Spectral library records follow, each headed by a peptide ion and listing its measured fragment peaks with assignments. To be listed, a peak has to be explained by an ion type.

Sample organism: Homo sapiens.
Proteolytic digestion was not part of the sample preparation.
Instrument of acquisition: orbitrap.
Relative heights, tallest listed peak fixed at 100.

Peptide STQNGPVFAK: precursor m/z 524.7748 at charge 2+
[74.06,17] = immonium T
[84.04,19] = immonium Q-NH3
[84.08,24] = immonium K-NH3
[101.07,63] = immonium Q
[120.08,17] = immonium F
[129.10,80] = y1-H2O
[130.09,24] = y1-NH3
[147.11,53] = y1
[161.09,47] = a2
[171.08,18] = b2-H2O
[189.09,57] = b2
[218.15,23] = y2
[365.22,61] = y3
[618.36,32] = y6
[732.40,100] = y7
[843.43,26] = y8-NH3
How sure: secure

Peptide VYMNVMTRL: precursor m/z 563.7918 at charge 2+
[86.10,19] = immonium L/I
[104.05,9] = immonium M
[136.08,49] = immonium Y
[235.14,52] = a2
[246.09,3] = internal MN
[263.14,33] = b2
[389.25,6] = y3
[520.29,30] = y4
[619.36,16] = y5
[733.41,49] = y6
[864.45,100] = y7
[1027.51,14] = y8
How sure: secure

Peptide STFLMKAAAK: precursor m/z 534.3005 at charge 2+
[84.08,25] = immonium K-NH3
[86.10,23] = immonium L/I
[104.05,5] = immonium M
[120.08,42] = immonium F
[129.10,36] = y1-H2O
[130.09,7] = y1-NH3
[147.11,7] = y1
[161.09,13] = a2
[189.09,19] = b2
[318.15,22] = b3-H2O
[336.16,6] = b3
[440.26,18] = y8^2
[488.32,7] = y5
[619.36,35] = y6
[732.44,29] = y7
[850.45,6] = b8
[879.51,34] = y8
[1067.60,100] = precursor
How sure: secure